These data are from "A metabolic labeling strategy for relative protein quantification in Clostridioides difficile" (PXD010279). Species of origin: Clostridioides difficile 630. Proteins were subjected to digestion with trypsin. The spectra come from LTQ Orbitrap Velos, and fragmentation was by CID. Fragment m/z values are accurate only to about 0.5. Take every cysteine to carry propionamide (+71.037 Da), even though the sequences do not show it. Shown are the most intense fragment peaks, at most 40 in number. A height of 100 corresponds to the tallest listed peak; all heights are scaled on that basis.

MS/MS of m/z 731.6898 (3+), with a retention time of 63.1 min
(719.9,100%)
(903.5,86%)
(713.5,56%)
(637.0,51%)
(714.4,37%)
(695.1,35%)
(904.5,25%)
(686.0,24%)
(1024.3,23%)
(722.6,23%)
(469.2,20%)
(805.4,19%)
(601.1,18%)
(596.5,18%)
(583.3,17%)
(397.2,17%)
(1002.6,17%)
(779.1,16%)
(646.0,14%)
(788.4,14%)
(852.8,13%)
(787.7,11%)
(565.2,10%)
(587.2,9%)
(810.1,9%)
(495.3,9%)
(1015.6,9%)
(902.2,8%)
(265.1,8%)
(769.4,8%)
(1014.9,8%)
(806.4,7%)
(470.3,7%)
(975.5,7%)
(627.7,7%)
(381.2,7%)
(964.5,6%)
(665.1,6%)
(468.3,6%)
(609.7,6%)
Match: ENEVM[Oxidation]SVGLDTVN[Deamidated]NVESLVK
Confidence: likely
Other contenders: ENEVM[Oxidation]SVGLDTVNN[Deamidated]VESLVK (long shot)
Neutral mass: 2192.048 Da
Explained peaks (first sequence):
903.5,y8
637.0,b12-H2O++
695.1,y13++
904.5,y8 M+1
686.0,y13-H2O++
1024.3,b19++ or y19-NH3++
805.4,b7
601.1,y11-H2O++ or b5-H2O
596.5,b11++
1002.6,y9
779.1,y15-H2O++
646.0,b12++
587.2,b11-H2O++
810.1,b15++
902.2,y17-H2O++
1014.9,b19-H2O++
806.4,b7 M+1
609.7,y11++